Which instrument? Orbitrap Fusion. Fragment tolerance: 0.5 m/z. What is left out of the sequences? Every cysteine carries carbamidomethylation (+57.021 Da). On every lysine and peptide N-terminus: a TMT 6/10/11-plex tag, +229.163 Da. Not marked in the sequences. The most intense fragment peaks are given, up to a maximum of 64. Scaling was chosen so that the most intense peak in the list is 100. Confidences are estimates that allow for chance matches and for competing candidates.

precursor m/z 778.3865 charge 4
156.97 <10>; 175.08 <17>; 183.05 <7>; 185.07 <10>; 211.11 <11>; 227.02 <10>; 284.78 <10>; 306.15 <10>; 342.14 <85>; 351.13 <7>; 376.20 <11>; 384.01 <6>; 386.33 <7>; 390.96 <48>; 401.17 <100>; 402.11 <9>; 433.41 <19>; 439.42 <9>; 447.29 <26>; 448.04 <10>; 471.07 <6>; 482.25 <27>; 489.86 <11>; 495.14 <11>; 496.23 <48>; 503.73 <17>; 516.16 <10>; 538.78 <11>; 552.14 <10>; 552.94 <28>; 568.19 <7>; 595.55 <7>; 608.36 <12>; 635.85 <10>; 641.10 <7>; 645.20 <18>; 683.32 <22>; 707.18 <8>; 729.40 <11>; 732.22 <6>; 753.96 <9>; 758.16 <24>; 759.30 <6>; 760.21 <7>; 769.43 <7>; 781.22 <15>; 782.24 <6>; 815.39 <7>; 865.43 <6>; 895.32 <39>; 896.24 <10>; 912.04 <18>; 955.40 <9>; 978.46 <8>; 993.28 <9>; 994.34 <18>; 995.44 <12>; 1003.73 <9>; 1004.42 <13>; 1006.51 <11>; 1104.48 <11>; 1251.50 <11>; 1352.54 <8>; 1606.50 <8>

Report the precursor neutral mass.
Neutral mass: 3109.517 Da; formula: (m/z − 1.00728) × 4.

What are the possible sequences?
1) RLS(+79.97)DPLLPSPEDETGSLVHLEDPER - 99%

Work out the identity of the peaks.
y1: 175.08
y3: 401.17
y4: 516.16
y5: 645.20
y7: 895.32
y7 2+: 448.04
y8: 994.34
y11: 1251.50
y12: 1352.54
y16 2+: 912.04
y16 3+: 608.36
y17 2+: 955.40
y18 2+: 1004.42
y19 3+: 707.18
b1: 386.33
b4: 781.22
b6 2+: 496.23
b7: 1104.48
b7 2+: 552.94
b12 2+: 815.39
y1-H2O: 156.97
y3-NH3: 384.01
y13-H2O 2+: 732.22
b2-NH3: 482.25
b3-H3PO4: 568.19
b3-H3PO4 2+: 284.78
b4-H3PO4: 683.32
b4-H3PO4 2+: 342.14
b6-H3PO4 2+: 447.29
b7-H3PO4: 1006.51
b7-H3PO4 2+: 503.73
b8-H3PO4 2+: 552.14
b9-H3PO4 2+: 595.55
b16-H2O 2+: 993.28
b5-H3PO4 2+ or b4 2+: 390.96
y6 or b11 2+: 758.16
precursor-H3PO4 4+: 753.96
y3 M+1: 402.11
b4 M+1: 782.24
y7 M+1: 896.24
y8 M+1: 995.44

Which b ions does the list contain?
b1, b4, b6, b7 and b12.